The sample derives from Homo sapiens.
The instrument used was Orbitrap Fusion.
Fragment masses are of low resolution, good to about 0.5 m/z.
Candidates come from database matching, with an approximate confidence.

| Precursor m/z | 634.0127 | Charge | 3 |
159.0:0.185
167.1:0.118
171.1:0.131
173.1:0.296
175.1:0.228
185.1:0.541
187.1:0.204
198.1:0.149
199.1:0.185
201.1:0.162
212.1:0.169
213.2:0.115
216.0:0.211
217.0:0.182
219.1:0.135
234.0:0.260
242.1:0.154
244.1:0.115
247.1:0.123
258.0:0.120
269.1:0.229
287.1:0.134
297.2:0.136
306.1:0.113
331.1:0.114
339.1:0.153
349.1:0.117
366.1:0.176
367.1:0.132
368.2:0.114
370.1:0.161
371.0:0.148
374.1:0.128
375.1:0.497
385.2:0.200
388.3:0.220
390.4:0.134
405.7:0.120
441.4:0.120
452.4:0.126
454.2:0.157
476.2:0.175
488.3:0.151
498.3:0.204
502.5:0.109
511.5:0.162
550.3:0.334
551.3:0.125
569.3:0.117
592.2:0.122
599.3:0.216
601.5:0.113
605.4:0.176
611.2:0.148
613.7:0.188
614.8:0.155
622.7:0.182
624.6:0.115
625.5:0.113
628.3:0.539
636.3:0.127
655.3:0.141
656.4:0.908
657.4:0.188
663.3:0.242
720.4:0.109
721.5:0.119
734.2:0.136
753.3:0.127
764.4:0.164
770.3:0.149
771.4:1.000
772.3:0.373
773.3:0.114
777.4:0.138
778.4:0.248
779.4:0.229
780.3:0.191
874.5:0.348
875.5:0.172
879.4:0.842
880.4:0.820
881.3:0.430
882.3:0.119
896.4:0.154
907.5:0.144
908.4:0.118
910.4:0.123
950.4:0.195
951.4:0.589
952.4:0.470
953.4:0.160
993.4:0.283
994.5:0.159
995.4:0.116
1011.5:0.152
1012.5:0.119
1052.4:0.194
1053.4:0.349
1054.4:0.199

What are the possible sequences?
TAR[+10.0083]PNITDNK[+8.0142]DGTITVR[+10.0083]
ID confidence: 99%

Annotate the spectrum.
| m/z | ion |
|---|---|
| 185.1 | y1+ |
| 385.2 | y3+ |
| 498.3 | y4+ |
| 599.3 | y5+ |
| 656.4 | y6+ |
| 771.4 | y7+ |
| 907.5 | y8+ |
| 454.2 | y8++ |
| 511.5 | y9++ |
| 173.1 | b2+ |
| 339.1 | b3+ |
| 550.3 | b5+ |
| 663.3 | b6+ |
| 764.4 | b7+ |
| 879.4 | b8+ |
| 993.4 | b9+ |
| 167.1 | y1-H2O+ |
| 628.3 | precursor-H2O+++ |
| 551.3 | b5+ isotope |
| 657.4 | y6+ isotope |
| 772.3 | y7+ isotope |
| 994.5 | b9+ isotope |

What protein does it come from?
Filamin-C (FLNC, Q14315), residues 1809 to 1825.

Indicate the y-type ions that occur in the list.
y1, y3, y4, y5, y6, y7, y8 and y9.